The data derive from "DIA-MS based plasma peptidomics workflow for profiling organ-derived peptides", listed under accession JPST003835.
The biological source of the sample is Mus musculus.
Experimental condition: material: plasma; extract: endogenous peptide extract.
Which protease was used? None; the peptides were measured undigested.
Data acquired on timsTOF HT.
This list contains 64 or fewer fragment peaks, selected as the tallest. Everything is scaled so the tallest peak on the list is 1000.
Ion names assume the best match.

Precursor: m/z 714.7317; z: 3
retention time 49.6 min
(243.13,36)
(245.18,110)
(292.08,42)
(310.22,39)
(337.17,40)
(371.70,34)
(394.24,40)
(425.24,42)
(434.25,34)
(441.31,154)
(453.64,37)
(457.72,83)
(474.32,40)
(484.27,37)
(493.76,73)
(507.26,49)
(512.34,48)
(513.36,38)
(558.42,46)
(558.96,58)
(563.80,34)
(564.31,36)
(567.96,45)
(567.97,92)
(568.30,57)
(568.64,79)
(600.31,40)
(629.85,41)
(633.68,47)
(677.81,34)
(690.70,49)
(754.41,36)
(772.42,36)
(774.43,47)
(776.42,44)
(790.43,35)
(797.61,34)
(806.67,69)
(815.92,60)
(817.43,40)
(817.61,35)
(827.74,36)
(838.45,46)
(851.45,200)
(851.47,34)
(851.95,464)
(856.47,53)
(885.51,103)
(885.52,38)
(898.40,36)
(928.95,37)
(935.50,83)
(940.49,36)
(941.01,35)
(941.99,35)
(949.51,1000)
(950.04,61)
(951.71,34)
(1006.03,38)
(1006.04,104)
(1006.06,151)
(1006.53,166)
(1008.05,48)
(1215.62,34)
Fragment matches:
245.18,y(2)
441.31,y(4)
512.34,y(5)
774.43,y(7)
772.42,b(8)
885.51,b(9)
815.92,b(15)++
851.45,b(16)++
949.51,b(18)++
1006.04,b(19)++
754.41,b(8)-H2O
434.25,b(9)-H2O++
940.49,b(18)-H2O++
941.01,b(18)-NH3++
484.27,int PMVR
Ranked matches:
* SVSKPSVSIPMVRMMAPVLI (highly likely)
PTMs: none | Elemental formula: C95H168N24O25S3 | Monoisotopic mass: 2141.1775 Da | Precursor error: -2.0 ppm | Backbone bonds with an ion: 7 of 19 | Protein: CMRF35-like molecule 9 (Cd300lg, Q1ERP8) | Protein's organism: Mus musculus | Stretches of unproven order: S1-S8, P10-R13, P17-V18